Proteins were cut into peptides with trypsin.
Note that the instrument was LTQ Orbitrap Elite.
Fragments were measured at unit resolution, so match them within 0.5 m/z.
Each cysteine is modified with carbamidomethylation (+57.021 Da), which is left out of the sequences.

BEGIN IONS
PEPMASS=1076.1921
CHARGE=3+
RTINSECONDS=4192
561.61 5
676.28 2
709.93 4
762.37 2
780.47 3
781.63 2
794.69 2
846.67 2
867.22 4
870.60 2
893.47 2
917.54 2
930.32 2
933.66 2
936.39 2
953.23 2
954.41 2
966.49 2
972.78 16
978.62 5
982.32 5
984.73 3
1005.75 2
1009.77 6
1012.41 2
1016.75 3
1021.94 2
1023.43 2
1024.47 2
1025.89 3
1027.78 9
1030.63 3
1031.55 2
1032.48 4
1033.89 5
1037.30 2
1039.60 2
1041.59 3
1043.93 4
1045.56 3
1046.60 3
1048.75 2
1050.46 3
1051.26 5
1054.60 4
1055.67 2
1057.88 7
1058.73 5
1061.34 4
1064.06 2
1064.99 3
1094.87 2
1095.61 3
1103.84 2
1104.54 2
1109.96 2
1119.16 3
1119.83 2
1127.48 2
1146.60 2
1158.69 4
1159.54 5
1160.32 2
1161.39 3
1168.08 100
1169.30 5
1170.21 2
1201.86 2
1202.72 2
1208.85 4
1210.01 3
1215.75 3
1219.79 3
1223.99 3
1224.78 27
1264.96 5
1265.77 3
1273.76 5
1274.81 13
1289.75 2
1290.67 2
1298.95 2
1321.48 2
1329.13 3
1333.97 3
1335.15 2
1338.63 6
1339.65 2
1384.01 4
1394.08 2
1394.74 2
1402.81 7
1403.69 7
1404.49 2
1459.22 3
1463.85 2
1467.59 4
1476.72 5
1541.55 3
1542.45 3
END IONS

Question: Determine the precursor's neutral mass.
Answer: The neutral mass is 3225.554 Da, from (m/z − 1.00728) × 3.

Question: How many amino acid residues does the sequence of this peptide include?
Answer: 26 residues long.

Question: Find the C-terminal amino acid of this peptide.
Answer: Lysine (K).

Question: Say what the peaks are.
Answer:
y4	561.61
y6	846.67
y11	1289.75
y14^2+	867.22
y16^2+	982.32
b6	780.47
b6 isotope	781.63

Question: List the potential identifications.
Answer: FFQEEVIPHHTEWEKAGEVSREVWEK (0.99)

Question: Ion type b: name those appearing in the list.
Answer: b6.

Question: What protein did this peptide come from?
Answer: Long-chain specific acyl-CoA dehydrogenase, mitochondrial (Acadl, P51174), residues 67 to 92.